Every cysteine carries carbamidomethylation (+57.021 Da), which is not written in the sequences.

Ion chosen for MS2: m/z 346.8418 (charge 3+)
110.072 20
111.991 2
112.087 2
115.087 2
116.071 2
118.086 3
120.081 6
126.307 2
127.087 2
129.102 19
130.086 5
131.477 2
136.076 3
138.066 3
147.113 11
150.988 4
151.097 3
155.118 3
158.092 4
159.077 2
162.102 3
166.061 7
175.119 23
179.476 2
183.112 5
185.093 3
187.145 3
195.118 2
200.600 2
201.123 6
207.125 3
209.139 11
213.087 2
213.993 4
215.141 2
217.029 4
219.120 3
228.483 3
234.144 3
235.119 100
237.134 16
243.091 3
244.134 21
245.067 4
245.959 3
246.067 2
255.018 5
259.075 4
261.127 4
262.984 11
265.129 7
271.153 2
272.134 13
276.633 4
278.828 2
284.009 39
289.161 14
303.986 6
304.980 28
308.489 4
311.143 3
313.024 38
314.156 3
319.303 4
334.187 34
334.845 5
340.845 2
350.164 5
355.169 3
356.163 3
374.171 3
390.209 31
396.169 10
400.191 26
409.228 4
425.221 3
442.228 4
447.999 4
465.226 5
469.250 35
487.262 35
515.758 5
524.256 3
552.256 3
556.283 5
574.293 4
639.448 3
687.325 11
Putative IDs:
  PHVMSPTNR | 99%
Mods: none | Formula: C43H71N15O13S | Calculated monoisotopic mass: 1037.5076 Da | Precursor mass error: -3.9 ppm | Protein match: Arginine-glutamic acid dipeptide repeats protein (RERE, Q9P2R6) | Taxon: Homo sapiens | Measured neutral mass: 1037.504 Da | Order not fixed by the main ion series: P1-H2
What each peak is: 110.07 (immonium H) | 112.09 (immonium R-NH3) | 158.09 (y1-NH3) | 175.12 (y1) | 185.09 (internal SP) | 207.13 (a2) | 209.14 (internal HV-CO) | 235.12 (b2) | 237.13 (internal HV) | 244.13 (y4²⁺) | 271.15 (y2-H2O) | 272.13 (y2-NH3) | 276.63 (b5²⁺) | 289.16 (y2) | 334.19 (b3) | 390.21 (y3) | 465.23 (b4) | 469.25 (y4-H2O) | 487.26 (y4) | 552.26 (b5) | 556.28 (y5-H2O) | 574.29 (y5) | 687.33 (y6-H2O)

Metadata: Biological source: Homo sapiens. Proteins were proteolysed with trypsin. Fragment ions were generated by HCD.